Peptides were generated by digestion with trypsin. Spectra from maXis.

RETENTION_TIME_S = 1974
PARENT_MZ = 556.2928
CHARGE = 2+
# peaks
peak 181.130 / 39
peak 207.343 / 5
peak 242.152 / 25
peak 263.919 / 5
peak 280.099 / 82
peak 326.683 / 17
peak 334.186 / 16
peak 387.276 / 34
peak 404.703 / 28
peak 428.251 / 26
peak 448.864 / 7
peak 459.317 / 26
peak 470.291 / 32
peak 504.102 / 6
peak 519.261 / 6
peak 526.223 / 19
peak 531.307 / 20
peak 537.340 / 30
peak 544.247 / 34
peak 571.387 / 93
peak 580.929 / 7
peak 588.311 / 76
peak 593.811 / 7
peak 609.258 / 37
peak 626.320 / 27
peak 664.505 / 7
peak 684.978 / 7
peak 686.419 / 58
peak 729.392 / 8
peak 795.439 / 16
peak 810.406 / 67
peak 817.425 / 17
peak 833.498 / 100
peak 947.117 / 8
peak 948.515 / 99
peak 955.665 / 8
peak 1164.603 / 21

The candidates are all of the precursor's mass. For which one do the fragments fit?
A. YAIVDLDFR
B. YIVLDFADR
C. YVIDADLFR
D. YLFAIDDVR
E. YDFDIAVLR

Answer: E
Totals of matched b and y ions: 1 for A, 1 for B, 1 for C, 1 for D and 5 for E.

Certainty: firm, 99%
Assigned peaks: 833.498 is y(7), 948.515 is y(8), 571.387 is y(5), 686.419 is y(6), 387.276 is y(3)